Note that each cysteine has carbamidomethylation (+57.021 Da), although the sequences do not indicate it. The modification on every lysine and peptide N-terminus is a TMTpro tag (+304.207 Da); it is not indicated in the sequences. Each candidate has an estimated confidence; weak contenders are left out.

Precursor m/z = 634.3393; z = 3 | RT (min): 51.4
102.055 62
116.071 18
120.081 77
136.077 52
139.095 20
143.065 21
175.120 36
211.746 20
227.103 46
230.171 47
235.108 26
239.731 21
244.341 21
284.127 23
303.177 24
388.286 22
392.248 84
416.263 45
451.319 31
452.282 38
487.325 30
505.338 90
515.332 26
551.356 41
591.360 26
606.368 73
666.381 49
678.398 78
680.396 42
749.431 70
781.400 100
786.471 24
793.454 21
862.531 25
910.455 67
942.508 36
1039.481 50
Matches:
- FVDDEELAYVIQR (prob. 0.99)
PTMs: only the fixed ones
Formula: C80[13C]7H134N18[15N]2O27
Intensity explained: 55%
Bond coverage: 12 of 12
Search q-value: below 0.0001
Protein's organism: Mus musculus
Order not shown by the fragments: none
Annotated peaks: {"b4": 781.400, "y5": 678.398, "imm F": 120.081, "y6": 749.431, "b5": 910.455, "imm E": 102.055, "imm Y": 136.077, "b6": 1039.481, "b3": 666.381, "y3": 416.263, "b2": 551.356, "b1": 452.282, "y1": 175.120, "int(AY)": 235.108, "y4": 515.332, "y7": 862.531, "y2": 303.177}

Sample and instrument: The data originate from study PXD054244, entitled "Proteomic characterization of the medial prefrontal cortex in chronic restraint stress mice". Source species: Mus musculus. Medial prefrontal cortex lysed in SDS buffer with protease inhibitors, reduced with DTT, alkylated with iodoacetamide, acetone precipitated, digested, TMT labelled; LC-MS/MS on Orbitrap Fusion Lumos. Recorded for this sample: material: medial prefrontal cortex. Enzymatic digestion was performed using trypsin. MS instrument: Orbitrap Fusion Lumos.